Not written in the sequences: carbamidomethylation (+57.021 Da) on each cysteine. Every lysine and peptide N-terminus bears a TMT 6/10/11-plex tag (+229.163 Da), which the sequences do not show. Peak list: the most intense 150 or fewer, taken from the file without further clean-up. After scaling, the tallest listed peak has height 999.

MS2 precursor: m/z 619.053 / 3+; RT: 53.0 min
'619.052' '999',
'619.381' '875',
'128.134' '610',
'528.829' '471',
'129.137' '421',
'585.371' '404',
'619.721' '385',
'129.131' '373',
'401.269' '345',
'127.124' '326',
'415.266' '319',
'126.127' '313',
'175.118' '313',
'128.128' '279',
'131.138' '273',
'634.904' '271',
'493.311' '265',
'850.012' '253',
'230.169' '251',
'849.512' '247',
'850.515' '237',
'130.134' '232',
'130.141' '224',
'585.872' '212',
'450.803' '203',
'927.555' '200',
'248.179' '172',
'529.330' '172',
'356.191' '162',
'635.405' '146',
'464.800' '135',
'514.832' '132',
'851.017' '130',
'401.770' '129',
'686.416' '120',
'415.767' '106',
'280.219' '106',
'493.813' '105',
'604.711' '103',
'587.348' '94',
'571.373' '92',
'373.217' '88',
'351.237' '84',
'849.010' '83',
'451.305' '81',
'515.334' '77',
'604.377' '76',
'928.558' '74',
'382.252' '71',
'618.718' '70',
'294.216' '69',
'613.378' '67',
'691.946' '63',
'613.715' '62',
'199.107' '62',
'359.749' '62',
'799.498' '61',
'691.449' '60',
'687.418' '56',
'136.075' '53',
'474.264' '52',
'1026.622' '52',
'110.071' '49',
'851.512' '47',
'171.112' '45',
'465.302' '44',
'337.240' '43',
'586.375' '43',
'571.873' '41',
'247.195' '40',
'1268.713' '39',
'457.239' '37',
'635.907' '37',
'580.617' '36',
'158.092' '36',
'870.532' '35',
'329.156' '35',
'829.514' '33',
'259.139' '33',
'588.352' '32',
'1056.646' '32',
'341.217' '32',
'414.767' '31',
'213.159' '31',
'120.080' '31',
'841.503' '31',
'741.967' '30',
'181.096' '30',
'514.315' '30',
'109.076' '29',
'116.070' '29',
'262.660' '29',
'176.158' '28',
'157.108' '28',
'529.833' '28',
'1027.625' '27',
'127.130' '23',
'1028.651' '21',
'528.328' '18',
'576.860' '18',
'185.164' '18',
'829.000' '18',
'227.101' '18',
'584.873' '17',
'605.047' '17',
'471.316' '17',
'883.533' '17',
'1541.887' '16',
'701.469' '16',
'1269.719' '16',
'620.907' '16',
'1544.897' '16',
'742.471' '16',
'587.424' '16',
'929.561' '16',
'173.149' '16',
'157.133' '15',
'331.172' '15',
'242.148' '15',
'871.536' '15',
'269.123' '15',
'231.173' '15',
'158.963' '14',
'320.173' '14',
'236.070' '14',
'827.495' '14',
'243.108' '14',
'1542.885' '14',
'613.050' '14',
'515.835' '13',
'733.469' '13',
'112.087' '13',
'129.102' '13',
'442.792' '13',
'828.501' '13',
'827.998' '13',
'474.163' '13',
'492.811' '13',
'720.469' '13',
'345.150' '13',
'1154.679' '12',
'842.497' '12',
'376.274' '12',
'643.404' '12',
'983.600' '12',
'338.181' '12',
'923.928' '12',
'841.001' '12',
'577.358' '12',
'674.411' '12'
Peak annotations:
175.118  y1 +R
373.217  y3 +PT
474.264  y4 +T
587.348  y5 +I
686.416  y6 +V
799.498  y7 +I
870.532  y8 +A
927.555  y9 +G
1026.622  y10 +V
1154.679  y11 +Q
1268.713  y12 +N
587.424  b1 +K
294.216  b1++
701.469  b2 +N
351.237  b2++
415.266  b3++ +Q
464.800  b4++ +V
493.311  b5++ +G
1056.646  b6 +A
528.829  b6++
585.371  b7++ +I
634.904  b8++ +V
691.449  b9++ +I
741.967  b10++ +T
157.108  y1-H2O
158.092  y1-NH3
259.139  y2-NH3
356.191  y3-NH3
457.239  y4-NH3
576.860  b7-NH3++
1028.651  a6
613.050  precursor-H2O+++
613.378  precursor-NH3+++
619.052  precursor+++
171.112  internal TP-CO
181.096  internal TP-H2O
185.164  internal IV-CO
199.107  internal TP
213.159  internal IV
242.148  internal GAI
243.108  internal NQ
341.217  internal VGAI
112.087  immonium R-NH3
230.169  whole tag
126.127  reporter
127.124  reporter
127.130  reporter
128.128  reporter
128.134  reporter
129.131  reporter
129.137  reporter
130.134  reporter
130.141  reporter
131.138  reporter
231.173  whole tag isotope
415.767  b3++ isotope
465.302  b4++ isotope
493.813  b5++ isotope
529.330  b6++ isotope
529.833  b6++ 2nd isotope
577.358  b7-NH3++ isotope
585.872  b7++ isotope
586.375  b7++ 2nd isotope
588.352  y5 isotope
613.715  precursor-NH3+++ isotope
619.381  precursor+++ isotope
619.721  precursor+++ 2nd isotope
635.405  b8++ isotope
635.907  b8++ 2nd isotope
687.418  y6 isotope
691.946  b9++ isotope
742.471  b10++ isotope
871.536  y8 isotope
928.558  y9 isotope
929.561  y9 2nd isotope
1027.625  y10 isotope
1269.719  y12 isotope
Possible sequences:
  KNQVGAIVITPTR | secure, 99%
Modifications: only the fixed ones
Elemental formula: C77[13C]8H149N21[15N]2O22
Matched intensity: 74%
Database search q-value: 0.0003
Species: Mus musculus
Precursor neutral mass: 1854.137 Da
Stretches of unproven order: P11-T12

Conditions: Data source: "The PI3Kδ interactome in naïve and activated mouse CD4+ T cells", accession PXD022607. The sample analysed here came from Mus musculus. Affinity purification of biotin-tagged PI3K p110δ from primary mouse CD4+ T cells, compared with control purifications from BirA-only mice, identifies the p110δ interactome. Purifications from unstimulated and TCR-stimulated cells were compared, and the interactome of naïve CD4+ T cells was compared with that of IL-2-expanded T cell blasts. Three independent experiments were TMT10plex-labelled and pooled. Sample conditions: material: CD4+ T cell blasts; extract: streptavidin affinity purification; mixed: p110δ-AviTag vs control pull-down, unstimulated vs TCR-stimulated. Proteolysis was carried out with trypsin. Setup: Q Exactive Plus, HCD.